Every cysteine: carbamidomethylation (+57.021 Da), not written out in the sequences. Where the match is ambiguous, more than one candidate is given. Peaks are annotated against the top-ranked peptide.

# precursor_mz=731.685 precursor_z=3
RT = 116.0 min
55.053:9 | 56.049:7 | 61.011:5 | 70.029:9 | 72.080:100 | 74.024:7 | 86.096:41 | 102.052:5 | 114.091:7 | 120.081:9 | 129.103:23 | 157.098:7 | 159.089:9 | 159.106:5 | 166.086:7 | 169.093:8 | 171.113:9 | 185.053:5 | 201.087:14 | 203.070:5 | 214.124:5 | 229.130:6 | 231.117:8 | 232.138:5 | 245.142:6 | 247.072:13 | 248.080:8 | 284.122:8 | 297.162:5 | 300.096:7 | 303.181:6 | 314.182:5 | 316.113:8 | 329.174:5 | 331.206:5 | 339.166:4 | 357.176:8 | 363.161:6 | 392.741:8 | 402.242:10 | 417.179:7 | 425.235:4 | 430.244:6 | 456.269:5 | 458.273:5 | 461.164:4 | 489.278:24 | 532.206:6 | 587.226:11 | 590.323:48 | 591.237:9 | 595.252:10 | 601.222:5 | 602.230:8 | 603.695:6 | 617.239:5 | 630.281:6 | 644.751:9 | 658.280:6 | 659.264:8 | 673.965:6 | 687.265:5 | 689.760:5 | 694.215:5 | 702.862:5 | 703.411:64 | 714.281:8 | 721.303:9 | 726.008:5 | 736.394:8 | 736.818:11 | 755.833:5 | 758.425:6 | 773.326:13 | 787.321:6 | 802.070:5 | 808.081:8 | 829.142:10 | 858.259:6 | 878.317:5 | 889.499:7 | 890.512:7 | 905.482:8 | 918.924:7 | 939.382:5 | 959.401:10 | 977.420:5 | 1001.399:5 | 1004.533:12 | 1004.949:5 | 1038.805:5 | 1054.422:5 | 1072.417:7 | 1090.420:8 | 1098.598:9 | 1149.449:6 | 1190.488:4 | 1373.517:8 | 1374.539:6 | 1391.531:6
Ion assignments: [(72.080, "Imm-V"), (86.096, "Imm-L/I"), (129.103, "a2"), (157.098, "b2"), (171.113, "int. VA"), (201.087, "int. AE"), (232.138, "y2"), (245.142, "y5++"), (247.072, "int. DM"), (314.182, "y3-NH3"), (316.113, "int. AED"), (331.206, "y3"), (339.166, "b4-H2O"), (357.176, "b4"), (392.741, "y8-H2O++"), (402.242, "y4"), (417.179, "int. VADM"), (461.164, "int. DMVD"), (489.278, "y5"), (587.226, "b6"), (590.323, "y6"), (703.411, "y7"), (726.008, "p-NH3+++"), (773.326, "b8"), (889.499, "y9"), (918.924, "y18++"), (959.401, "b10"), (1004.533, "y10"), (1072.417, "b11-H2O"), (1090.420, "b11"), (1391.531, "b14")]
Shortlist:
1) GVAEDDSVADMVDSVLTSAVGR (high)
Modified residues: none
Backbone bonds with an ion: 15 of 21
From protein: Flavin-dependent dehydrogenase (ydiS, I3R859)
Organism: Haloferax mediterranei
Measured neutral mass: 2192.033 Da

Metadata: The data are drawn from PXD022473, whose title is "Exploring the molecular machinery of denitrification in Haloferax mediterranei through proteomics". Sample from Haloferax mediterranei ATCC 33500. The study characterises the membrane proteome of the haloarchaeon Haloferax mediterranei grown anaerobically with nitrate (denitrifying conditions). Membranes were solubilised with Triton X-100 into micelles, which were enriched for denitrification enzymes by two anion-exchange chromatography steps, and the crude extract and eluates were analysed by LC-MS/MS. Experimental condition: strain: R-4 (ATCC 33500); material: membrane fraction (detergent micelles); genotype: wild type; treatment: anaerobic with 50 mM nitrate (denitrifying); time: 6 days anaerobic incubation; medium: 20% salt water with 0.5% yeast extract; extract: Triton X-100 solubilised membrane proteins; method: reversed-phase peptide LC, positive ESI QTOF, Auto MS/MS. Protein cleavage by trypsin. Ion dissociation was performed by CID.